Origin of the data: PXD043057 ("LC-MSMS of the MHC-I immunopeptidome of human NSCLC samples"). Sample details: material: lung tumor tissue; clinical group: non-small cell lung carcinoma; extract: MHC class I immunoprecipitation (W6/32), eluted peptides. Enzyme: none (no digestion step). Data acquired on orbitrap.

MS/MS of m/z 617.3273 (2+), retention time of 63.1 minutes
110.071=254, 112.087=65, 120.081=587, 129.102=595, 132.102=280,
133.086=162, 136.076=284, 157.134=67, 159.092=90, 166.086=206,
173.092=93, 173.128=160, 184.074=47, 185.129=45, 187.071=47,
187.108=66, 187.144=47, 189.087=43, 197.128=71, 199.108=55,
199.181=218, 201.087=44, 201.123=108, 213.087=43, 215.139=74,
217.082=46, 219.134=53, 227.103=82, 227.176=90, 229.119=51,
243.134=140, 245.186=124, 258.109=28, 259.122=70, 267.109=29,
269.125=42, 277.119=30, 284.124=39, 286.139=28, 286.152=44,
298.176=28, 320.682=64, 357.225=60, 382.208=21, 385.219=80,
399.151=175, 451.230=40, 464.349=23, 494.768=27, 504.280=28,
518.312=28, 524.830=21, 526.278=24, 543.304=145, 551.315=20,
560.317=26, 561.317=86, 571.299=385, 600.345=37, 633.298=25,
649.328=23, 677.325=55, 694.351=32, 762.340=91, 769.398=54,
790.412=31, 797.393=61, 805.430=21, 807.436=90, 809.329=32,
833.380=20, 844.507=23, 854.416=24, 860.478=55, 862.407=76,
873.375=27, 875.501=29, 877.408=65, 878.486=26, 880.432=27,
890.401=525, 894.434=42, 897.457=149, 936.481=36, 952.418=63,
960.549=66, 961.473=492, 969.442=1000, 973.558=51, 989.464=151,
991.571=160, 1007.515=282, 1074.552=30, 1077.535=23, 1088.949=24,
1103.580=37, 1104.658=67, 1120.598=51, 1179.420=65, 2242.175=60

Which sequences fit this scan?
REAFEEAGVLL
How sure: 99%
Runners-up: none in contention

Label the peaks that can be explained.
112.087 -> immonium R-NH3, 120.081 -> immonium F, 132.102 -> y(1), 227.176 -> y(2)-H2O, 245.186 -> y(2), 269.125 -> b(2)-NH3, 286.152 -> b(2), 633.298 -> b(5), 762.340 -> b(6), 833.380 -> b(7), 862.407 -> a(8), 873.375 -> b(8)-NH3, 890.401 -> b(8), 961.473 -> a(9), 989.464 -> b(9), 1077.535 -> y(10)
Probably mixed in: REVWPEGDVF, charge 2, m/z 617.30; its peaks: 166.086 -> y(1), 385.219 -> b(3), 571.299 -> b(4), 797.393 -> b(6), 854.416 -> b(7), 969.442 -> b(8)